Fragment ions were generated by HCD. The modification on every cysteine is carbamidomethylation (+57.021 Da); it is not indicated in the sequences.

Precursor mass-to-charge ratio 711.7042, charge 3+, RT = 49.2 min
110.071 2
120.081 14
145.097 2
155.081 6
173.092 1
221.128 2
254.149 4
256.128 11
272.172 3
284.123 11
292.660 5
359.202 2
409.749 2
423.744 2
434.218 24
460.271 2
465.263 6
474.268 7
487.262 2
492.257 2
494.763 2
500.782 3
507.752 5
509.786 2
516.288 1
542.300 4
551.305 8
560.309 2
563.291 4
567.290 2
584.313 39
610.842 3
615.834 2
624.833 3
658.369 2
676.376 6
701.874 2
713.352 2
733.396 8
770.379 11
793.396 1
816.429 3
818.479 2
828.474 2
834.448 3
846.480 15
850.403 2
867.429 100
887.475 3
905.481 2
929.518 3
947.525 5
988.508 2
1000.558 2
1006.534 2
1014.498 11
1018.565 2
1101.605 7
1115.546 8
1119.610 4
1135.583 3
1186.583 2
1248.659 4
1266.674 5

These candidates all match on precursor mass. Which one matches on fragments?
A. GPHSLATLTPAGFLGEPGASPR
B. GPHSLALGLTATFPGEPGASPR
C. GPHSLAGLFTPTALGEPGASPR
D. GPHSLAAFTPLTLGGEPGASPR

GPHSLALGLTATFPGEPGASPR, option B. Match counts for b and y ions: 10 for A, 27 for B, 11 for C and 10 for D.

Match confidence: 99%
Fragment assignments:
| m/z | ion |
|---|---|
| 272.17 | y2 |
| 359.20 | y3 |
| 487.26 | y5 |
| 584.31 | y6 |
| 292.66 | y6++ |
| 713.35 | y7 |
| 770.38 | y8 |
| 867.43 | y9 |
| 434.22 | y9++ |
| 1014.50 | y10 |
| 507.75 | y10++ |
| 1115.55 | y11 |
| 1186.58 | y12 |
| 155.08 | b2 |
| 492.26 | b5 |
| 563.29 | b6 |
| 676.38 | b7 |
| 733.40 | b8 |
| 846.48 | b9 |
| 423.74 | b9++ |
| 947.53 | b10 |
| 474.27 | b10++ |
| 1018.57 | b11 |
| 509.79 | b11++ |
| 1119.61 | b12 |
| 560.31 | b12++ |
| 1266.67 | b13 |
| 567.29 | y6-NH3 |
| 850.40 | y9-NH3 |
| 658.37 | b7-H2O |
| 828.47 | b9-H2O |
| 929.52 | b10-H2O |
| 465.26 | b10-H2O++ |
| 1000.56 | b11-H2O |
| 500.78 | b11-H2O++ |
| 1101.61 | b12-H2O |
| 551.31 | b12-H2O++ |
| 1248.66 | b13-H2O |
| 624.83 | b13-H2O++ |
| 701.87 | b15-H2O++ |
| 145.10 | int. TA-CO |
| 173.09 | int. TA |
| 256.13 | int. ASP |
| 284.12 | int. PGE |
| 110.07 | imm H |
| 120.08 | imm F |